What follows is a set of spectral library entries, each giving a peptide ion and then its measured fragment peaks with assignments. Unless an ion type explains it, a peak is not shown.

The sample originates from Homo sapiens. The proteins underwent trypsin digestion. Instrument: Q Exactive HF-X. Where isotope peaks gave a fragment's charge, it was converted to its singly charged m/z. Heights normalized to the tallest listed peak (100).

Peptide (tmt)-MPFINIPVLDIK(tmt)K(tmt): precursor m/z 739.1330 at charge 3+
230.170;100 intact tag
1270.849;100 y(7)
2215.384;87 prec
361.211;55 b(1)
846.618;51 y(3)
832.459;39 b(5)
376.276;30 y(1)
333.216;29 a(1)
472.255;23 PFIN internal
605.331;19 b(3)
245.129;18 PF internal
120.081;16 imm. F
961.647;15 y(4)
718.418;14 b(4)
945.543;14 b(6)
217.134;13 PF-CO internal
1074.731;11 y(5)
733.534;11 y(2)
1497.979;9 y(9)
228.134;8 IN internal
358.212;7 PFI internal
585.341;7 PFINI internal
197.128;7 PV internal
1855.190;7 y(12)
169.134;6 PV-CO internal
1173.802;5 y(6)
1611.060;5 y(10)
200.139;5 IN-CO internal
577.339;3 a(3)
Confidence: high, 99%